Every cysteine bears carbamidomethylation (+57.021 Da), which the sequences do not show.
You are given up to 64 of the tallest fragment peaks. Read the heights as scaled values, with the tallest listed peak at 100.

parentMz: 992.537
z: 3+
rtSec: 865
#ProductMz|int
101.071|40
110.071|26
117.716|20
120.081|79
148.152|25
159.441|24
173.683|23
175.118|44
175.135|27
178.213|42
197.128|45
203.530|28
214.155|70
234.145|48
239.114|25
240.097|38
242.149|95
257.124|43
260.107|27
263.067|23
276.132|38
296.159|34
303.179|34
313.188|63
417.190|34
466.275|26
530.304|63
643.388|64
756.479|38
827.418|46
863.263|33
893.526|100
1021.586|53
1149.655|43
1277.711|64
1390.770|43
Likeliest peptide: QLAFQQQLLQMQQLQQQHLLNLQR, near certain
Molecular formula: C130H215N41O37S
Theoretical neutral mass: 2974.5923 Da
Backbone bonds with an ion: 12 of 23
Measured neutral mass: 2974.589 Da
Order not fixed by the main ion series: Q1-L2, F4-Q13, N21-L22
Marked peaks: a1 at 101.071, immonium H at 110.071, immonium F at 120.081, y1 at 175.118, a2 at 214.155, b2 at 242.149, QQ internal at 257.124, QM internal at 260.107, FQ internal at 276.132, b3-NH3 at 296.159, y2 at 303.179, b3 at 313.188, y4 at 530.304, y5 at 643.388, y6 at 756.479, b7-NH3 at 827.418, y7 at 893.526, y8 at 1021.586, y9 at 1149.655, y10 at 1277.711, y11 at 1390.770

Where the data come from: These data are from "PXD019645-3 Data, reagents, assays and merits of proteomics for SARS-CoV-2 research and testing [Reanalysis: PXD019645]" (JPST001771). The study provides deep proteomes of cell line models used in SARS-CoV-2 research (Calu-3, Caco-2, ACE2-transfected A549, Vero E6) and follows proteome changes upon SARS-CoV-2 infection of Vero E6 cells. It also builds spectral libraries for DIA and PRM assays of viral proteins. Proteolytic enzyme: trypsin. MS used: Orbitrap Fusion Lumos.